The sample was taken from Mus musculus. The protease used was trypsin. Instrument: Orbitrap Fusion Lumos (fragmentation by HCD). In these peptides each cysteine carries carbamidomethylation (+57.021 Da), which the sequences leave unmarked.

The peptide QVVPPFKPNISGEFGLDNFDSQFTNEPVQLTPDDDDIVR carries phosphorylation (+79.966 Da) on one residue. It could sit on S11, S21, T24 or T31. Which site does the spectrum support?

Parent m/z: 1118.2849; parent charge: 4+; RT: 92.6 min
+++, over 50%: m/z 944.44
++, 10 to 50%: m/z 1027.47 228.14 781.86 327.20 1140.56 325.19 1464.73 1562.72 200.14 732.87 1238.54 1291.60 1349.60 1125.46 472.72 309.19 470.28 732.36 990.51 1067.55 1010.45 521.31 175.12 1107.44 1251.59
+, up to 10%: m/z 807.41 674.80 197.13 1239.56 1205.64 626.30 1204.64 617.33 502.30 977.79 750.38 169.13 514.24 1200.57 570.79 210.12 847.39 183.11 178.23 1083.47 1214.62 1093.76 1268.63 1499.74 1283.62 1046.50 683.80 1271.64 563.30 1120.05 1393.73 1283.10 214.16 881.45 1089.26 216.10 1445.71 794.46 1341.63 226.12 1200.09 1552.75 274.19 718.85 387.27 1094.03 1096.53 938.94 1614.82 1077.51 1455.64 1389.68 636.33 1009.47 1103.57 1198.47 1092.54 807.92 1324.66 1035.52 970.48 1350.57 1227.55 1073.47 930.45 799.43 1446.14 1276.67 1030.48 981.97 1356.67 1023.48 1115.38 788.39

A fit to y13++ at 781.86, y10+ at 1238.54 and y13+ at 1562.72 is obtained with T31 and not with T24. It is T31, and not S21, that fits y13++ at 781.86, y10+ at 1238.54 and y13+ at 1562.72. Supporting ion data: y13++ at 781.86, y10+ at 1238.54 and y13+ at 1562.72. Fit: T31, not S11. T31 carries the modification: QVVPPFKPNISGEFGLDNFDSQFTNEPVQLT[Phospho]PDDDDIVR.

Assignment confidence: very strong
Peak labels: internal VP-CO at 169.13, y1+ at 175.12, internal VP at 197.13, a2+ at 200.14, b2-H2O+ at 210.12, internal SQ at 216.10, b2+ at 228.14, y2+ at 274.19, b3-H2O+ at 309.19, internal PNI at 325.19, b3+ at 327.20, y3+ at 387.27, internal PPFK at 470.28, y8++ at 472.72, y4+ at 502.30, y9-H3PO4++ at 514.24, b5+ at 521.31, y10-H3PO4++ at 570.79, y5+ at 617.33, y11-H2O++ at 674.80, y11++ at 683.80, y6+ at 732.36, y13-H3PO4++ at 732.87, y13++ at 781.86, b15++ at 799.43, y7+ at 847.39, y8+ at 944.44, y17++ at 1027.47, b19-NH3++ at 1035.52, b20-H2O++ at 1092.54, y9-H2O+ at 1107.44, y9+ at 1125.46, y10-H3PO4+ at 1140.56, b22-H2O++ at 1200.09, b22-NH3++ at 1200.57, y10+ at 1238.54, y11-H3PO4+ at 1268.63, b24-NH3++ at 1324.66, b26-H2O++ at 1445.71, y13-H3PO4+ at 1464.73, b28++ at 1552.75, y13+ at 1562.72